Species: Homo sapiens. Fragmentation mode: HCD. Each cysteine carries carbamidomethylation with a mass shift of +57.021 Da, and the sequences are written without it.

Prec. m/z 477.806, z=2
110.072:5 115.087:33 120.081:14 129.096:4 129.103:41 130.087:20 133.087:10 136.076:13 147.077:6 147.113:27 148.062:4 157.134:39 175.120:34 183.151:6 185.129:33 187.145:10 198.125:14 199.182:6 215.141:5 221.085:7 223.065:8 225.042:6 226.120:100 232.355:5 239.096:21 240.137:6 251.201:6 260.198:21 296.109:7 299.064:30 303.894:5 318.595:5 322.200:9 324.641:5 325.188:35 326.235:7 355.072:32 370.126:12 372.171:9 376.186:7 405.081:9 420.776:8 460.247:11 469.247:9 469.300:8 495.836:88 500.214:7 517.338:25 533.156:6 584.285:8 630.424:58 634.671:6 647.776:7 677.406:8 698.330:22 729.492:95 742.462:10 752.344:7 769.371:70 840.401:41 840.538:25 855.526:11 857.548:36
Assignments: 147.113 -> y1 +K; 260.198 -> y2 +L; 517.338 -> y5 +GSI; 630.424 -> y6 +L; 729.492 -> y7 +V; 857.548 -> y8 +Q; 226.120 -> b2 +PQ; 325.188 -> b3 +V; 129.103 -> y1-H2O; 130.087 -> y1-NH3; 677.406 -> b7-H2O; 198.125 -> a2
Interpretation: PQVLGSILK
Conf.: 0.99
Mods: none | Molecular formula: C44H79N11O12 | Theoretical neutral mass: 953.5910 Da | Explained intensity: 39% | Protein match: FMR1-interacting protein NUFIP2 (NUFIP2, Q7Z417) | Measured neutral mass: 953.597 Da